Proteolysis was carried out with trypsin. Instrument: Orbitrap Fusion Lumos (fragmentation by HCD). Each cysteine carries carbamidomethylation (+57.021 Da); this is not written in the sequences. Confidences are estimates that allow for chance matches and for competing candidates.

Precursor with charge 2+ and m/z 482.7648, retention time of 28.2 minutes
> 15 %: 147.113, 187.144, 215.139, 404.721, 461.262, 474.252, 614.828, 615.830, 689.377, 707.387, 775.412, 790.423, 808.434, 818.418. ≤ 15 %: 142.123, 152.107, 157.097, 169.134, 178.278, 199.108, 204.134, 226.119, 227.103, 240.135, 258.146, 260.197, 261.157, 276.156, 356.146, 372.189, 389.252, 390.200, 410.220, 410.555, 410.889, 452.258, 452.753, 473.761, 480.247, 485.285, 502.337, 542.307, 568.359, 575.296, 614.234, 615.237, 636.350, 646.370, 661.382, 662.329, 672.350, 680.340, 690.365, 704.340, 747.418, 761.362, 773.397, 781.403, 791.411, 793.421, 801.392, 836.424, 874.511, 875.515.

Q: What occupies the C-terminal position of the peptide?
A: Lysine (K)

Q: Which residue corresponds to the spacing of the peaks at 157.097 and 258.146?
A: Difference 101.049, in line with threonine (T) (residue mass 101.048).

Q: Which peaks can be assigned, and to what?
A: 147.113 (y(1)), 157.097 (b(1)), 240.135 (b(2)-H2O), 258.146 (b(2)), 276.156 (y(2)), 404.721 (y(7)²⁺), 473.761 (prec-H2O²⁺), 474.252 (prec-NH3²⁺), 480.247 (y(4)), 485.285 (b(4)), 542.307 (b(5)), 636.350 (y(5)), 661.382 (a(6)), 672.350 (b(6)-NH3), 689.377 (b(6)), 690.365 (y(6)-NH3), 707.387 (y(6)), 790.423 (y(7)-H2O), 791.411 (y(7)-NH3), 801.392 (b(7)-NH3), 808.434 (y(7)), 818.418 (b(7))

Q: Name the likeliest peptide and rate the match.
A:
1) (carb)-LTARGFEK: 90%

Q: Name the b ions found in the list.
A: b1, b2, b4, b5, b6 and b7.

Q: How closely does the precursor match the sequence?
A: +1.3 ppm, based on a calculated m/z of 482.7642.